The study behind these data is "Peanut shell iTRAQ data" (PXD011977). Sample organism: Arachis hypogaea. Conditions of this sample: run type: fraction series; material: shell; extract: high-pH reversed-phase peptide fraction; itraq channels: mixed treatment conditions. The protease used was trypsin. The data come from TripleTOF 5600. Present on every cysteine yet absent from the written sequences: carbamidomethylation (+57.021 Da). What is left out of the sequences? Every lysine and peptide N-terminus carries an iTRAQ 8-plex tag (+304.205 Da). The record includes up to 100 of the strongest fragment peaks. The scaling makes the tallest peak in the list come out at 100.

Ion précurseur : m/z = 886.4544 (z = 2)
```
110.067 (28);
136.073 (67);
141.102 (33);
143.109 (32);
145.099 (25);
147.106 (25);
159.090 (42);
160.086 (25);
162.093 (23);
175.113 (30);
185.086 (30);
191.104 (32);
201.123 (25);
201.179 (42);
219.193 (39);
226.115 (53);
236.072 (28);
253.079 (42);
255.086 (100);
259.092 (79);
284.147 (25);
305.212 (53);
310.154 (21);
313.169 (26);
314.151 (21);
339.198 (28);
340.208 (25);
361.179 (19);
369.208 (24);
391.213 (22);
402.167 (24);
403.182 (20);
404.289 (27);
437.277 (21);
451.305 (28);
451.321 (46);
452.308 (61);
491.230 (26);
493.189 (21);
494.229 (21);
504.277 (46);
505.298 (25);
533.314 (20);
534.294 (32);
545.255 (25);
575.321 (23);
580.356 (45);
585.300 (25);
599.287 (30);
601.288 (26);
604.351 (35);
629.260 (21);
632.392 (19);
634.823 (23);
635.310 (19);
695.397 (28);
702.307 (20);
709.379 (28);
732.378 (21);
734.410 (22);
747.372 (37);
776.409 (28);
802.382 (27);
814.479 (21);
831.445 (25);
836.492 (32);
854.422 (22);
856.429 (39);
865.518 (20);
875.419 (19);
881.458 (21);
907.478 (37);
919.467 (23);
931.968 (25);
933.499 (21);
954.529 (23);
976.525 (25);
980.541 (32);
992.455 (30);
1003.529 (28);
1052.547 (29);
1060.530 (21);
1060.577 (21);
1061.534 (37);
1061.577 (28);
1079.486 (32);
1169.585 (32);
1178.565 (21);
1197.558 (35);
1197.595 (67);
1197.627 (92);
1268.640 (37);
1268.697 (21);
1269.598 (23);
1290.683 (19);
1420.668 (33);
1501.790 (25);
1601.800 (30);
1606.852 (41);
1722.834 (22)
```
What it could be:
#1 FQEFFGHAPQLF (about even)
Peak labels: 504.28: y4, 575.32: y5, 709.38: b3, 1003.53: b5, 1060.53: b6, 1197.60: b7, 1268.64: b8, 634.82: b8²⁺, 747.37: b10²⁺, 1606.85: b11, 305.21: whole tag